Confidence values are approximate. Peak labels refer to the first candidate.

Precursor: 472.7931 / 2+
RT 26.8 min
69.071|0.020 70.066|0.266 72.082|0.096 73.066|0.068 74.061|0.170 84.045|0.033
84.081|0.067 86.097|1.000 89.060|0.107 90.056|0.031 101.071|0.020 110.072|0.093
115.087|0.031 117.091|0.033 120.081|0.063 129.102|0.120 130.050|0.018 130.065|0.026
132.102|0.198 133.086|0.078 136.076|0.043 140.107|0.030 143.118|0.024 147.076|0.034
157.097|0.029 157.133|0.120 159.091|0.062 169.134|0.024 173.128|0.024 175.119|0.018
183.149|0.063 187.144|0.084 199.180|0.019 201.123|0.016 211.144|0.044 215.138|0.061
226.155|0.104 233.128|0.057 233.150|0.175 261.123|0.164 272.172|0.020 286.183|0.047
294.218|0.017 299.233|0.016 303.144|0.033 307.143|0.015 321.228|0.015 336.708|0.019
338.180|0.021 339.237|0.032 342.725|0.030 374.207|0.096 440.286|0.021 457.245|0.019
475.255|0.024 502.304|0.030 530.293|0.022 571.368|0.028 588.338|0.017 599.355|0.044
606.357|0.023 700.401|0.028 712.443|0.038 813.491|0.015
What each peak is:
imm. P	70.066
imm. T	74.061
imm. K-NH3	84.081
imm. L/I	86.097
y1	132.102
imm. Y	136.076
a2	183.149
b2	211.144
y2-H2O	215.138
internal-PK	226.155
internal-PY-CO	233.128
y2	233.150
internal-PY	261.123
b3-H2O	321.228
b3	339.237
internal-PYI	374.207
internal-PYIT	475.255
internal-KPYI	502.304
y5-H2O	588.338
b5	599.355
y5	606.357
internal-PKPYIT	700.401
b6	712.443
b7	813.491
First choice: LPKPYITI (fairly high)
Modified residues: none
Calculated monoisotopic mass: 943.5743 Da
Mass error: -2.8 ppm
Bond coverage: 5 of 7
Neutral mass: 943.572 Da
Order not shown by the fragments: L1-P2, P4-Y5

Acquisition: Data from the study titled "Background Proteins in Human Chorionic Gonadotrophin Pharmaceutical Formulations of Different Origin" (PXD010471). Sample species: Homo sapiens. The study surveys proteins other than human chorionic gonadotrophin in commercial hCG pharmaceutical formulations. Several batches of urine-derived products and one recombinant product were digested and analysed by shotgun proteomics to identify contaminating urinary proteins. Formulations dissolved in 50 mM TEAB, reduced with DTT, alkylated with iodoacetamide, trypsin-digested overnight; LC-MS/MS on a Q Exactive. Digestion: trypsin. The spectra come from Q Exactive, and fragmentation was by HCD.